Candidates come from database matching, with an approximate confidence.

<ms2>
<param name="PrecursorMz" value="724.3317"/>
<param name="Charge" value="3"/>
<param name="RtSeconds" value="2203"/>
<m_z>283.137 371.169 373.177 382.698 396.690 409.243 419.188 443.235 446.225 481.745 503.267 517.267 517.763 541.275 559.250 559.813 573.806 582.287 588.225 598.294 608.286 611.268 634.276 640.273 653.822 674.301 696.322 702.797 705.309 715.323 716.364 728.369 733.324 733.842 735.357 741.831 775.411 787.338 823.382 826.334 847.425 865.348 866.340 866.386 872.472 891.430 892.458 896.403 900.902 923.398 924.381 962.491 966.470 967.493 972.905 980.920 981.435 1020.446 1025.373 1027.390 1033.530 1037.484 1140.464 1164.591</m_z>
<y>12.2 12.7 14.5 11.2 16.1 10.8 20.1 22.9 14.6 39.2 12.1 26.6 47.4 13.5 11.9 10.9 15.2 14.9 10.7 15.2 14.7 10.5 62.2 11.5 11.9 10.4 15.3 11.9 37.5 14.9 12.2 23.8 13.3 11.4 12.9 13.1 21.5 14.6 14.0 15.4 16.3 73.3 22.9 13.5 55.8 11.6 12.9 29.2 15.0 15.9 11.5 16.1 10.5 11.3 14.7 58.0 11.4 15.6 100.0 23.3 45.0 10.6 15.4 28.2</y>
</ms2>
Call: PIC[Carbamidomethyl]AVGHGVAALC[Carbamidomethyl]C[Carbamidomethyl]ATNEDR
Assignment confidence: high
Modifications: carbamidomethylation on C3, carbamidomethylation on C13 and carbamidomethylation on C14
Share of listed intensity explained: 48%
Bonds covered: 15 of 19
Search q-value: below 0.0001
Protein: Glutamine amidotransferase-like class 1 domain-containing protein 1 (GATD1, Q8NB37)
Residues: 120-139
Species: Homo sapiens
Observed mass: 2169.973 Da
Assignments:
419.188	y_3 +EDR
634.276	y_5 +TN
705.309	y_6 +A
865.348	y_7 +C[Carbamidomethyl]
1025.373	y_8 +C[Carbamidomethyl]
787.338	y_14++
900.902	y_17++ +AVG
980.920	y_18++ +C[Carbamidomethyl]
1037.484	y_19++ +I
371.169	b_3 +PIC[Carbamidomethyl]
541.275	b_5 +AV
598.294	b_6 +G
735.357	b_7 +H
396.690	b_8++ +G
446.225	b_9++ +V
962.491	b_10 +A
481.745	b_10++
1033.530	b_11 +A
517.267	b_11++
573.806	b_12++ +L
653.822	b_13++ +C[Carbamidomethyl]
733.842	b_14++ +C[Carbamidomethyl]

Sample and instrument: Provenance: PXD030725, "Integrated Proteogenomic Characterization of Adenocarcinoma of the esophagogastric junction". This sample is of Homo sapiens origin. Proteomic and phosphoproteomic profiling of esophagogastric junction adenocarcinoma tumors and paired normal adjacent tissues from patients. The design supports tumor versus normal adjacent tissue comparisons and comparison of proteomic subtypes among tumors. Experimental condition: material: esophagogastric junction tissue. Enzymatic digestion was performed using trypsin. Spectra were acquired on autoflex.